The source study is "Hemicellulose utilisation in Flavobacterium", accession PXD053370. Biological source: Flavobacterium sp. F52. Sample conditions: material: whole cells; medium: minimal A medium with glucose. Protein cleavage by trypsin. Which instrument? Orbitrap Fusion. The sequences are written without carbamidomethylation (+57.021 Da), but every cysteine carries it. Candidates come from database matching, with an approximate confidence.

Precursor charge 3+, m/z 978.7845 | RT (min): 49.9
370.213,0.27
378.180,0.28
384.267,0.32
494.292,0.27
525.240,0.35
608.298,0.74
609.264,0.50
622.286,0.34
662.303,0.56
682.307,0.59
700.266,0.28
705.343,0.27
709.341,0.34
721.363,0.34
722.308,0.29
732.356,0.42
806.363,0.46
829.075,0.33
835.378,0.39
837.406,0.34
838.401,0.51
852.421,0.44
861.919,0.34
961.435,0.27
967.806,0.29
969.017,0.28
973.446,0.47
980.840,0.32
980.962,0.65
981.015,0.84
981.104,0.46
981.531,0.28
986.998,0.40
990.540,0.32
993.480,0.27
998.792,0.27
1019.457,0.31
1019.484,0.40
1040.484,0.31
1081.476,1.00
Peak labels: y5+ = 608.298 | y6+ +T = 709.341 | y7+ +Q = 837.406 | y9+ +DE = 1081.476 | y11++ +EI = 662.303 | b6+ = 705.343 | b9+ +EQG = 1019.457 | internal-FMV = 378.180
Peptide call: IAYEDLEQGQSFMVEIDEQTGFQEK
Match confidence: 90%
Could also be: nothing close
Chemical formula: C128H192N30O47S | Mass error: +1.4 ppm | Intensity explained: 24% | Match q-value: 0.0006 | Observed mass: 2933.332 Da | Residues whose order the peaks leave open: I1-L6, E7-G9, Q10-V14, E15-I16, D17-E18, G21-K25